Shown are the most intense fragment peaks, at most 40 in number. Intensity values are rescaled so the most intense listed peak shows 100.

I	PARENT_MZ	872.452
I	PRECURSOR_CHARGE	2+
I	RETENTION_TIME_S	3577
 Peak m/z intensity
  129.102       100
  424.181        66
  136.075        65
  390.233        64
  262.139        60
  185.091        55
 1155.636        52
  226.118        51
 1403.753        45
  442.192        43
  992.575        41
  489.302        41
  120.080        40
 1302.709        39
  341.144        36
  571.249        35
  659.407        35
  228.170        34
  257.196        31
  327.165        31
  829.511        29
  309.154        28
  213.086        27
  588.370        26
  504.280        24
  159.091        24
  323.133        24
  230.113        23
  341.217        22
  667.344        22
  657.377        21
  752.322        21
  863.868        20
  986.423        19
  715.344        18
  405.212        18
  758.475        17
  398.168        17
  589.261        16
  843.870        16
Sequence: DPQTFYYAVAVVKKD
Assignment confidence: near certain, 99%
PTMs: none
Calculated monoisotopic mass: 1742.8879 Da
Intensity explained: 82%
Cleavages seen: 12 of 14
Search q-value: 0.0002
Protein: Serotransferrin (TF, P02787)
Fragment ions: 424.181 (b4-H2O) | 136.075 (imm Y) | 390.233 (y3) | 262.139 (y2) | 185.091 (a2) | 1155.636 (y10) | 226.118 (int(PQ)) | 1403.753 (y12) | 442.192 (b4) | 992.575 (y9) | 489.302 (y4) | 120.080 (imm F) | 1302.709 (y11) | 341.144 (b3) | 571.249 (b5-H2O) | 659.407 (y6) | 228.170 (int(VK)) | 257.196 (int(KK)) | 327.165 (int(PQT)) | 829.511 (y8) | 309.154 (int(PQT-H2O)) | 213.086 (b2) | 588.370 (y5) | 323.133 (b3-H2O) | 230.113 (int(QT)) | 341.217 (int(AVAV)) | 752.322 (b6) | 986.423 (b8) | 405.212 (int(YAVA)) | 758.475 (y7) | 398.168 (int(YYA)) | 589.261 (b5)

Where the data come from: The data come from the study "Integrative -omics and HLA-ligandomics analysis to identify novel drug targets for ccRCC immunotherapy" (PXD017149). organism=Homo sapiens. Experimental condition: material: tumor tissue; clinical group: clear cell renal cell carcinoma; extract: HLA class II peptides (Tü39 and L243 immunoprecipitation). Take into account that no protease digestion was applied to these peptides. MS instrument: LTQ Orbitrap | fragmentation: HCD.